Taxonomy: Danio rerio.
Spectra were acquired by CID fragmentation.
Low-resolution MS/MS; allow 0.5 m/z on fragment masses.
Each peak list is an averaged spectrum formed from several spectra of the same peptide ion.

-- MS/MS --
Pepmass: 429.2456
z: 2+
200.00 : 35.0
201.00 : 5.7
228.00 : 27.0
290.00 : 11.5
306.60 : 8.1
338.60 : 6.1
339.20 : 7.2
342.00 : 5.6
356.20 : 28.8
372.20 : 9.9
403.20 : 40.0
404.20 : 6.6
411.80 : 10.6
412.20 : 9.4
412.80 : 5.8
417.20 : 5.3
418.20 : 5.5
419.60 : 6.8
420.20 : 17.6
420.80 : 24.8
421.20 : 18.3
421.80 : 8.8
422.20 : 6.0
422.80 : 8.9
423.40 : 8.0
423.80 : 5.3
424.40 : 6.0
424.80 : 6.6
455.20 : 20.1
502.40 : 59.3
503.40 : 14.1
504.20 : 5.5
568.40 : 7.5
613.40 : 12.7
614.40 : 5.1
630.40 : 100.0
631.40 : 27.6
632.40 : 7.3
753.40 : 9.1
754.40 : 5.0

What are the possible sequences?
NLQVIDR, 0.99

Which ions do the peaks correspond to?
y2: 290.00
y3: 403.20
y4: 502.40
y5: 630.40
y6(2+): 372.20
b2: 228.00
b3: 356.20
b4: 455.20
b5: 568.40
y5-NH3: 613.40
b3-NH3: 339.20
a2: 200.00
prec-H2O(2+): 420.20
y3+i: 404.20
y4+i: 503.40
y5-NH3+i: 614.40
y5+i: 631.40

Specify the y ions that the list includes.
y2, y3, y4, y5 and y6.